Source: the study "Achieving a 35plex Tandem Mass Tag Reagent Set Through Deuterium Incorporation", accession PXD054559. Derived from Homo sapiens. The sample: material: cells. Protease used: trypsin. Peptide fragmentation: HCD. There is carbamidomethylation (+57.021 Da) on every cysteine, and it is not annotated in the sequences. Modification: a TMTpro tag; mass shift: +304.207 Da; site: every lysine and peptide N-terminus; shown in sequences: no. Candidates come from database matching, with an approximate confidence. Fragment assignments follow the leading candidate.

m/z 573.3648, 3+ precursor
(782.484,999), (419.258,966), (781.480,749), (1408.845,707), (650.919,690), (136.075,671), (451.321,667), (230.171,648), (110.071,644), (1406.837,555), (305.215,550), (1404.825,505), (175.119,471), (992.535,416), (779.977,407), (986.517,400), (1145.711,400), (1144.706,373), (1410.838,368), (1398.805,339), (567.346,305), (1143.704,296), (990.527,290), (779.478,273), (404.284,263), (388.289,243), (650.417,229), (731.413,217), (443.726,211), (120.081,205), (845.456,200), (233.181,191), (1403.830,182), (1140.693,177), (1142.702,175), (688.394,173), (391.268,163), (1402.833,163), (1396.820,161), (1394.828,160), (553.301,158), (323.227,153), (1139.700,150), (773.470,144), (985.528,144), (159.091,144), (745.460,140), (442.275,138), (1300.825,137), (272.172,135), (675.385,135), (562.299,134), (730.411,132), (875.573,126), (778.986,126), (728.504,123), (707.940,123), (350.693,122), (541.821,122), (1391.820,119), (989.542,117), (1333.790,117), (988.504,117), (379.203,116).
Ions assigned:
451.321 → y1 +K
650.417 → y6(2+)
419.258 → b1 +N
688.394 → b4 +PTA
391.268 → a1
120.081 → imm. F
305.215 → whole tag
First choice: NPTAFKK
Assignment confidence: probable, 85%
Monoisotopic mass: 1717.0708 Da | Error: +1.0 ppm | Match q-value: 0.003 | Measured neutral mass: 1717.073 Da